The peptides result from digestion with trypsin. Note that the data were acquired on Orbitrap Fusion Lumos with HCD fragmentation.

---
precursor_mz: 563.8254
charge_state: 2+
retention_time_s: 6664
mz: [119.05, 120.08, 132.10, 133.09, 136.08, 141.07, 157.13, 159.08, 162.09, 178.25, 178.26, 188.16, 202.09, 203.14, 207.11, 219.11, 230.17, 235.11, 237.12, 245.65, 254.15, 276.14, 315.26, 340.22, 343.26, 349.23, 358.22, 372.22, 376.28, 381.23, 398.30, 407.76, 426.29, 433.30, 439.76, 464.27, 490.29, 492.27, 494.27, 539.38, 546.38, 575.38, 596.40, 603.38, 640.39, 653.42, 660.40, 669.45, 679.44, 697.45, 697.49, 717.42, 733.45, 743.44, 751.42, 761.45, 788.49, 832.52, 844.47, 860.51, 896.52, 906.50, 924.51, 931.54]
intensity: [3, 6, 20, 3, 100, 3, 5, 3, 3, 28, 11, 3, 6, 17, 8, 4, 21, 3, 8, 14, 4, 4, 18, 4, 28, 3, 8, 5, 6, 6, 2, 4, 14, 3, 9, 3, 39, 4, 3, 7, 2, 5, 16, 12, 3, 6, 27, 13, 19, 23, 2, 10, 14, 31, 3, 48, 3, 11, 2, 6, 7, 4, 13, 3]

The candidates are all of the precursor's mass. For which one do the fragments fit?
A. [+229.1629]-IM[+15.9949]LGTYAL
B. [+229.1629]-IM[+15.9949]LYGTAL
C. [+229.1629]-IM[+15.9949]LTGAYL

A
Matching b and y ions: 8 for A, 6 for B and 5 for C.

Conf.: firm
Annotation: imm(Y) 136.08; b5 761.45; b2 490.29; b5-H2O 743.44; b1 343.26; b4 660.40; b5-CH4SO 697.45; tag ion 230.17; y1 132.10; a1 315.26; y2 203.14; b4-CH4SO 596.40; b2-CH4SO 426.29; a5 733.45; b6 924.51; b3 603.38; internal-YA-CO 207.11; a6 896.52; b3-CH4SO 539.38; b6-CH4SO 860.51; a3 575.38; b6-H2O 906.50; internal-GT 159.08; internal-YA 235.11; b7-CH4SO 931.54; internal-GT-H2O 141.07